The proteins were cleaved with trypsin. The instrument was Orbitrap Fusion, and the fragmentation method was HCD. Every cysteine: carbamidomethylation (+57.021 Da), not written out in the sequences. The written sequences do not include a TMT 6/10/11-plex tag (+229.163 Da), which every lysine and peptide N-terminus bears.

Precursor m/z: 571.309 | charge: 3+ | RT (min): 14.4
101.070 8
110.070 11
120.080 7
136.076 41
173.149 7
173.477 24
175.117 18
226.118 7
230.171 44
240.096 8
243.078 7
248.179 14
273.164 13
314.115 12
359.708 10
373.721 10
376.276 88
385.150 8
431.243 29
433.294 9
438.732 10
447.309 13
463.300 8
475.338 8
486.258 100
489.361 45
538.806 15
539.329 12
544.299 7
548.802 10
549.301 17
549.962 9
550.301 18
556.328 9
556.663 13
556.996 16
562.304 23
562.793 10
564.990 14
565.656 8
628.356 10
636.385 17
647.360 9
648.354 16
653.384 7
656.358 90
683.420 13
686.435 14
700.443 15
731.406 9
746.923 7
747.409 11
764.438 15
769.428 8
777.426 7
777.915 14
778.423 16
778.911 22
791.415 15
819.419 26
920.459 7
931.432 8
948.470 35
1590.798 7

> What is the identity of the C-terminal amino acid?
Residue: lysine (K).

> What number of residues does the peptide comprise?
10 residues in total.

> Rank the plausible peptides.
NSPQYEQM[Oxidation]LK
Conf.: 99%

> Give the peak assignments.
b4	656.358
y1	376.276
y2	489.361
whole tag	230.171
Imm-Y	136.076
b6	948.470
b2	431.243
b5	819.419
y3	636.385
y5-NH3(2+)	438.732
Imm-Q	101.070
b6-NH3	931.432

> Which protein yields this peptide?
Eukaryotic translation initiation factor 3 subunit L (CHLRE_17g697450v5, A0A2K3CNQ0), residues 292 to 301.

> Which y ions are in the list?
y1, y2 and y3.

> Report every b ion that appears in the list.
b2, b4, b5 and b6.